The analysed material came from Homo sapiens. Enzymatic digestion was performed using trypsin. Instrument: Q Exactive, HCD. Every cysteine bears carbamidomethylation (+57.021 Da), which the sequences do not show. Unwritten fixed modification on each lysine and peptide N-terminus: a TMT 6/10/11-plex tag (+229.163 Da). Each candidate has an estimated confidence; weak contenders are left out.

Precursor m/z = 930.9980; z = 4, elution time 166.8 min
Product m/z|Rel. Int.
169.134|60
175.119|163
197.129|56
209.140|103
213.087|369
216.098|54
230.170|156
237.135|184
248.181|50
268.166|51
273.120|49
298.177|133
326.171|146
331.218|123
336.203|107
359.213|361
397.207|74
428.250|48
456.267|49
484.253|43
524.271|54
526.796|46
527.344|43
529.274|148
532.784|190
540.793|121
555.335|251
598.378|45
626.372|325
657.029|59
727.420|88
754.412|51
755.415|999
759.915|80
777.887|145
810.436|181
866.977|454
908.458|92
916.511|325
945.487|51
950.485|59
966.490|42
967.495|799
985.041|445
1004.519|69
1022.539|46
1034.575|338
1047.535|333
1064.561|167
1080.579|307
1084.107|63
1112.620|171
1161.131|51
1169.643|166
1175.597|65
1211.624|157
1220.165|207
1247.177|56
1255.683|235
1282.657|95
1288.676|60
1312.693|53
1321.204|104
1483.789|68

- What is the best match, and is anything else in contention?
  EPVAEPDIMATNGVVHVITNVLQPPANRPQER
Reliability: 99%
Other candidates: none in contention

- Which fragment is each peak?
  169.134 is int(PV-CO); 175.119 is y1; 197.129 is int(PV); 209.140 is int(VH-CO); 213.087 is int(PD); 216.098 is int(TN); 230.170 is intact tag; 237.135 is int(VH); 268.166 is int(PVA); 273.120 is int(TNG); 326.171 is int(PDI); 331.218 is a1; 336.203 is int(VVH); 359.213 is b1; 397.207 is int(PVAE); 428.250 is int(VITN); 456.267 is b2; 484.253 is y8++; 524.271 is y9-NH3++; 527.344 is a3; 529.274 is y4; 532.784 is y9++; 555.335 is b3; 598.378 is a4; 626.372 is b4; 657.029 is y17+++; 727.420 is a5; 755.415 is b5; 759.915 is y13++; 810.436 is y14++; 866.977 is y15++; 916.511 is y16++; 945.487 is b16++; 950.485 is y8-NH3; 967.495 is b7; 985.041 is y17++; 1034.575 is y18++; 1047.535 is y9-NH3; 1064.561 is y9; 1080.579 is b8; 1084.107 is y19++; 1112.620 is y20++; 1161.131 is y21-NH3++; 1169.643 is y21++; 1175.597 is y10-NH3; 1211.624 is b9; 1220.165 is y22++; 1247.177 is y23-NH3++; 1255.683 is y23++; 1282.657 is b10; 1288.676 is y11-NH3; 1312.693 is y24-NH3++; 1321.204 is y24++; 1483.789 is y27++

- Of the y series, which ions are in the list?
  y1, y4, y8, y9, y13, y14, y15, y16, y17, y18, y19, y20, y21, y22, y23, y24 and y27.

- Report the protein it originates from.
  Transforming growth factor-beta-induced protein ig-h3 (TGFBI, Q15582), residues 611 to 642.

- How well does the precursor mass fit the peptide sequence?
  The calculated m/z is 930.9978, so the error is +0.2 ppm.

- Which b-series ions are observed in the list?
  b1, b2, b3, b4, b5, b7, b8, b9, b10 and b16.